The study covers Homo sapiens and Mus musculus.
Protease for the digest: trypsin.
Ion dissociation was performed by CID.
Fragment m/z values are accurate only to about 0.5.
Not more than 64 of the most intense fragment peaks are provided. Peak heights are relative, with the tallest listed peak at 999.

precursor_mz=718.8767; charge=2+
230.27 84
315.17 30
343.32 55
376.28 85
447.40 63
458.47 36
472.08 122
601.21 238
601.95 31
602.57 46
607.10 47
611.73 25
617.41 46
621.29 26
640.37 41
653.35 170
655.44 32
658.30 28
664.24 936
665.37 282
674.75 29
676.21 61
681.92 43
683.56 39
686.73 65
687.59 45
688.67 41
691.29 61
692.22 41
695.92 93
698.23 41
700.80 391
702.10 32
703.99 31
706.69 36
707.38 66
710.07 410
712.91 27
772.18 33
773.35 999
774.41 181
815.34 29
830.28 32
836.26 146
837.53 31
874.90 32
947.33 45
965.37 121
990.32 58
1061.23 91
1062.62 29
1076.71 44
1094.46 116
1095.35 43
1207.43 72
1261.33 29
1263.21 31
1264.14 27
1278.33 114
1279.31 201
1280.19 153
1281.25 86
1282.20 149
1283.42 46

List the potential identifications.
[TMT6plex]-LEEGDGC[Carbamidomethyl]AK[TMT6plex]
Confidence: confident
Alternatives: none in contention

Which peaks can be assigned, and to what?
376.28: y1, 447.40: y2, 607.10: y3, 664.24: y4, 836.26: y6, 965.37: y7, 1094.46: y8, 343.32: b1, 472.08: b2, 601.21: b3, 658.30: b4, 773.35: b5, 830.28: b6, 990.32: b7, 1061.23: b8, 947.33: y7-H2O, 640.37: b4-H2O, 315.17: a1, 710.07: prec-H2O²⁺, 665.37: y4 iso1, 774.41: b5 iso1, 1095.35: y8 iso1

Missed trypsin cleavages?
Missed cleavages: none.

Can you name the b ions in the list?
b1, b2, b3, b4, b5, b6, b7 and b8.

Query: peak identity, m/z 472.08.
Identity of m/z 472.08: b2 - the first 2 residues (LE), charge 1+.